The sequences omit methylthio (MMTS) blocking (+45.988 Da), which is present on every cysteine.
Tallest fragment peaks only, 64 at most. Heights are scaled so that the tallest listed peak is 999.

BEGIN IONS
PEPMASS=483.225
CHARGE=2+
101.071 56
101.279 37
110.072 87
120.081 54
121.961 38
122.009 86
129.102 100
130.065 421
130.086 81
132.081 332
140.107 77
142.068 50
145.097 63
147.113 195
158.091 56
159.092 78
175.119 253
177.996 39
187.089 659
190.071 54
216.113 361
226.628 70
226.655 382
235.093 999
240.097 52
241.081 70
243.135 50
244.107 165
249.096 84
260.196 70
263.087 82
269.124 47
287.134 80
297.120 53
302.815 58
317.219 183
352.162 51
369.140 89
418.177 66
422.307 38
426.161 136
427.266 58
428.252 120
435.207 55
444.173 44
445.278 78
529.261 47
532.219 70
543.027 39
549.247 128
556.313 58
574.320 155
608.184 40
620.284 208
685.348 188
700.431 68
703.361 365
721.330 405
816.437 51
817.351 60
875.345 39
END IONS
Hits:
1. CLEEQGLK, probability 99%
Modifications: only the fixed ones | Share of listed intensity explained: 36% | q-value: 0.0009 | Taxon: Homo sapiens | Measured neutral mass: 964.435 Da | Residues the ladder does not order: none
What each peak is: 101.071 [Imm-Q]; 122.009 [a1]; 129.102 [y1-H2O]; 130.086 [y1-NH3]; 147.113 [y1]; 235.093 [a2]; 260.196 [y2]; 263.087 [b2]; 317.219 [y3]; 427.266 [y4-H2O]; 428.252 [y4-NH3]; 444.173 [int. EEQG]; 445.278 [y4]; 556.313 [y5-H2O]; 574.320 [y5]; 685.348 [y6-H2O]; 703.361 [y6]; 816.437 [y7]

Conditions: The sample was prepared from Homo sapiens. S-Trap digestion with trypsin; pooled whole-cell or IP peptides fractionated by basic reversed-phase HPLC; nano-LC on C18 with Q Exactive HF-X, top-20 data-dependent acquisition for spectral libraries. Sample conditions: strain: HEK293T; material: whole-cell lysate; extract: none (whole-cell digest); pool: Control-PEROXO and HA-PEROXO cells combined, high pH fractionated. Cleaved with trypsin. Spectra from Q Exactive HF-X.